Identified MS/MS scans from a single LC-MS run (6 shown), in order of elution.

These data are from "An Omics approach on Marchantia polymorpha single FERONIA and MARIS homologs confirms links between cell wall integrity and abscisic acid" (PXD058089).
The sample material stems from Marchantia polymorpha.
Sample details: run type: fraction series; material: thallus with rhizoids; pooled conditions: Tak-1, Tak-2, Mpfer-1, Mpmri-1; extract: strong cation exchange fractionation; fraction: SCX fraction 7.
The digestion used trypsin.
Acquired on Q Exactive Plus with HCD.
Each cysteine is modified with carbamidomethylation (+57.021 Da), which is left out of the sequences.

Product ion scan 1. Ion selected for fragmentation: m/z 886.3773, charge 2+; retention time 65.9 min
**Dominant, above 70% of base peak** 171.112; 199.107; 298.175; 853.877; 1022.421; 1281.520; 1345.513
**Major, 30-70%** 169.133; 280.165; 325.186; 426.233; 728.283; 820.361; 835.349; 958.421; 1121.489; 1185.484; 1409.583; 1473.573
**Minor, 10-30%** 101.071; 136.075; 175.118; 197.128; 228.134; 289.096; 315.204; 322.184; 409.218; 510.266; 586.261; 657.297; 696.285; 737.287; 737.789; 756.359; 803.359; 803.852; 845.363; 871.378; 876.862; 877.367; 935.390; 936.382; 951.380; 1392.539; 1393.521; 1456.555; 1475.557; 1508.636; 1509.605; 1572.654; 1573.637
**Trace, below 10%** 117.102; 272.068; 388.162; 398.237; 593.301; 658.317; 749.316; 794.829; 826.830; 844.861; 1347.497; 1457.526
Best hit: TPVQCYSDYM(ox)TSFR as its M+1 isotope
Probability: 99%
Modified residues: oxidation on M10; Intensity explained: 85%; Cleavages seen: 13 of 13; Protein: Beta-amylase (AXG93_4346s1230, A0A176WRX4)
Ion assignments:
mz,ion
175.118,y1
322.184,y2
409.218,y3
510.266,y4
657.297,y5
820.361,y6
935.390,y7
1022.421,y8
1185.484,y9
1345.513,y10
1473.573,y11
737.287,y11++
835.349,y13++
199.107,b2
298.175,b3
426.233,b4
586.261,b5
951.380,b8
593.301,y5-CH4SO
756.359,y6-CH4SO
958.421,y8-CH4SO
1121.489,y9-CH4SO
1281.520,y10-CH4SO
1409.583,y11-CH4SO
1456.555,y11-NH3
728.283,y11-H2O++
1508.636,y12-CH4SO
826.830,y13-NH3++
280.165,b3-H2O
171.112,a2
398.237,a4
853.877,precursor-CH4SO++
876.862,precursor-H2O++
877.367,precursor-NH3++
169.133,int PV-CO
197.128,int PV
228.134,int VQ
289.096,int QC
325.186,int PVQ
388.162,int VQC
101.071,immonium Q
136.075,immonium Y
737.789,y11++ isotope

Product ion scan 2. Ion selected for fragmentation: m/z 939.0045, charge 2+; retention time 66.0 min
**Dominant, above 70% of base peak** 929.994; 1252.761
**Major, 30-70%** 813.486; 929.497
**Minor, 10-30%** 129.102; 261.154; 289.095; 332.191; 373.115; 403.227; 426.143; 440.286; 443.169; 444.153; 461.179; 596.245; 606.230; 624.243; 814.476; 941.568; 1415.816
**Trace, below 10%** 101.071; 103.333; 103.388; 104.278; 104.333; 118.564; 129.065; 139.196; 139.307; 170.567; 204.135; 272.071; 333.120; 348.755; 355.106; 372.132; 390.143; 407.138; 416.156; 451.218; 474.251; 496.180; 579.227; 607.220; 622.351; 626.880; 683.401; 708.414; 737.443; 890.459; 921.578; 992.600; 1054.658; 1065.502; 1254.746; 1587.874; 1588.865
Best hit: QCTAYPTLKPTVLAAGGK as its M+1 isotope
Probability: 99%
Modified residues: only the fixed ones; Intensity explained: 77%; Cleavages seen: 11 of 17; Protein: DJ-1/PfpI domain-containing protein (AXG93_115s1600, A0A176W651)
Ion assignments:
mz,ion
204.135,y2
261.154,y3
332.191,y4
403.227,y5
813.486,y9
941.568,y10
1054.658,y11
1252.761,y13
626.880,y13++
1415.816,y14
708.414,y14++
289.095,b2
390.143,b3
461.179,b4
624.243,b5
129.102,y1-H2O
272.071,b2-NH3
372.132,b3-H2O
373.115,b3-NH3
443.169,b4-H2O
444.153,b4-NH3
606.230,b5-H2O
607.220,b5-NH3
101.071,a1
596.245,a5
929.497,precursor-H2O++
929.994,precursor-NH3++
129.065,int AG
333.120,int CTA
440.286,int PTLK
496.180,int CTAY

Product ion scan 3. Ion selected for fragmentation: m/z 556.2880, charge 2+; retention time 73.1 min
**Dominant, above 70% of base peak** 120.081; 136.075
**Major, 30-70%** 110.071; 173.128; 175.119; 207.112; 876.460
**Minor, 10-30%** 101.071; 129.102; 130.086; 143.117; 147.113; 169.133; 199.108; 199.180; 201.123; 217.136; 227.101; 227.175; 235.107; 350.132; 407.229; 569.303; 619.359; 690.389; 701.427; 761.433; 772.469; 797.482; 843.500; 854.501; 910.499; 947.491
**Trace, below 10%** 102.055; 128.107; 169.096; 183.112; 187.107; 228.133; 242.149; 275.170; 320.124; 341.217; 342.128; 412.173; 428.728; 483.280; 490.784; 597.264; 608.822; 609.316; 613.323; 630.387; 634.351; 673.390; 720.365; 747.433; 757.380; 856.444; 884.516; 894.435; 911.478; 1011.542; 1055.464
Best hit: YADAASMLLR as its M+1 isotope
Probability: 99%
Modified residues: none; Intensity explained: 33%; Cleavages seen: 6 of 9; Protein: Gamma-soluble NSF attachment protein (AXG93_3310s1130, A0A176W0X5)
Ion assignments:
mz,ion
175.119,y1
619.359,y5
690.389,y6
761.433,y7
876.460,y8
947.491,y9
235.107,b2
350.132,b3
207.112,a2
136.075,immonium Y

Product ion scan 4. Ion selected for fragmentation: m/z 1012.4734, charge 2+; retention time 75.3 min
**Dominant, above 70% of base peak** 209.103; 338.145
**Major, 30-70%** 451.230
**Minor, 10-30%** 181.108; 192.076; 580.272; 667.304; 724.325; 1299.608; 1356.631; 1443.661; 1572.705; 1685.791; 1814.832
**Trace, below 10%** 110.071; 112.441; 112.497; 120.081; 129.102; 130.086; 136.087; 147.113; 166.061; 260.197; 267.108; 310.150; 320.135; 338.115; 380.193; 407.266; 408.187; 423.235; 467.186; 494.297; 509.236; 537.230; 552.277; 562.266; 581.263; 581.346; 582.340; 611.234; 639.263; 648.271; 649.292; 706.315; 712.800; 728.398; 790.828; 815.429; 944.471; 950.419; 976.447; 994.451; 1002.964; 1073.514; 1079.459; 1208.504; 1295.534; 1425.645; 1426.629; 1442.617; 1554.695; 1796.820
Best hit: AHEIESGPEEESFSSFIK as its M+1 isotope
Probability: 99%
Modified residues: none; Intensity explained: 89%; Cleavages seen: 16 of 17
Ion assignments:
mz,ion
147.113,y1
260.197,y2
407.266,y3
494.297,y4
728.398,y6
815.429,y7
944.471,y8
1073.514,y9
1299.608,y11
1356.631,y12
1443.661,y13
1572.705,y14
1685.791,y15
1814.832,y16
976.447,y17++
209.103,b2
338.145,b3
451.230,b4
580.272,b5
667.304,b6
724.325,b7
950.419,b9
1079.459,b10
1208.504,b11
1295.534,b12
648.271,b12++
1442.617,b13
129.102,y1-H2O
130.086,y1-NH3
1425.645,y13-H2O
1426.629,y13-NH3
1554.695,y14-H2O
1796.820,y16-H2O
320.135,b3-H2O
562.266,b5-H2O
649.292,b6-H2O
706.315,b7-H2O
639.263,b12-H2O++
712.800,b13-H2O++
181.108,a2
310.150,a3
423.235,a4
552.277,a5
1002.964,precursor-H2O++
267.108,int HE
380.193,int HEI
509.236,int HEIE
110.071,immonium H
120.081,immonium F

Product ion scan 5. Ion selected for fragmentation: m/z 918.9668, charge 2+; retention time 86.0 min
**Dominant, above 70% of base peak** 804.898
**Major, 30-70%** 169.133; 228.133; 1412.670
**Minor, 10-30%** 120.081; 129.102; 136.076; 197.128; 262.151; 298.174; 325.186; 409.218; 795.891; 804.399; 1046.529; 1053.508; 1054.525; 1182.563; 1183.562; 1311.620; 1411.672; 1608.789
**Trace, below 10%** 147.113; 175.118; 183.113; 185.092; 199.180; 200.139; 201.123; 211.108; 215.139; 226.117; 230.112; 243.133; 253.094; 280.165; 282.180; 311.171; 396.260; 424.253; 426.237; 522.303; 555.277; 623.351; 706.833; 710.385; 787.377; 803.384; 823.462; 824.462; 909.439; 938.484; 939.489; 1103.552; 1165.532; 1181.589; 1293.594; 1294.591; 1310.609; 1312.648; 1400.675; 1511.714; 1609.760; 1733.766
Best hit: LNPVTQEDDLSTLFSR as its M+2 isotope
Probability: 95%
Modified residues: none; Intensity explained: 67%; Cleavages seen: 14 of 15
Ion assignments:
mz,ion
175.118,y1
262.151,y2
409.218,y3
522.303,y4
623.351,y5
710.385,y6
823.462,y7
938.484,y8
1053.508,y9
1182.563,y10
1310.609,y11
1411.672,y12
804.399,y14++
228.133,b2
325.186,b3
424.253,b4
1165.532,y10-NH3
1293.594,y11-NH3
795.891,y14-NH3++
211.108,b2-NH3
200.139,a2
396.260,a4
909.439,precursor-NH3++
280.165,int PVT-H2O
298.174,int PVT
311.171,int NPV
555.277,int PVTQE
120.081,immonium F
804.898,y14++ isotope
824.462,y7 isotope
939.489,y8 isotope
1183.562,y10 isotope
1294.591,y11-NH3 isotope
1311.620,y11 isotope
1412.670,y12 isotope

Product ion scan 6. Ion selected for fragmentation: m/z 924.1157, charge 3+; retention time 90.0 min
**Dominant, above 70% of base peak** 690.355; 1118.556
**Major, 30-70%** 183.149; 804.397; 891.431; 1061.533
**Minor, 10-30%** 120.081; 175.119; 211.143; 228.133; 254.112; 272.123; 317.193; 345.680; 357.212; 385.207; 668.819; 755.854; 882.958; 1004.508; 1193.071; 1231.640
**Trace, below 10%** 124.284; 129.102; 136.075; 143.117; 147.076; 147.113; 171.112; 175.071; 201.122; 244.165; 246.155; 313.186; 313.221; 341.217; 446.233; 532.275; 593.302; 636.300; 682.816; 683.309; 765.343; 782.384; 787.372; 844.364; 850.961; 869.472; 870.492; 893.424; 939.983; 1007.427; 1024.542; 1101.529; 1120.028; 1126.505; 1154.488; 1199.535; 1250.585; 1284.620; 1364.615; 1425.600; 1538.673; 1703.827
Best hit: SSPIFYDEKGEDGLLGGLSNPFEAAR as its M+1 isotope
Probability: 99%
Modified residues: none; Intensity explained: 77%; Cleavages seen: 17 of 25; Protein: anthranilate synthase (AXG93_1550s1130, A0A176WQ25)
Ion assignments:
mz,ion
175.119,y1
246.155,y2
317.193,y3
446.233,y4
593.302,y5
690.355,y6
345.680,y6++
804.397,y7
891.431,y8
1004.508,y9
1061.533,y10
1118.556,y11
1231.640,y12
1193.071,y22++
175.071,b2
272.123,b3
385.207,b4
532.275,b5
1425.600,b13
787.372,y7-NH3
1101.529,y11-NH3
254.112,b3-H2O
147.076,a2
357.212,a4
143.117,int GL-CO
171.112,int GL
183.149,int PI-CO
201.122,int LS
211.143,int PI
228.133,int LGG
341.217,int GLLG
636.300,int PIFYD
765.343,int PIFYDE
120.081,immonium F
136.075,immonium Y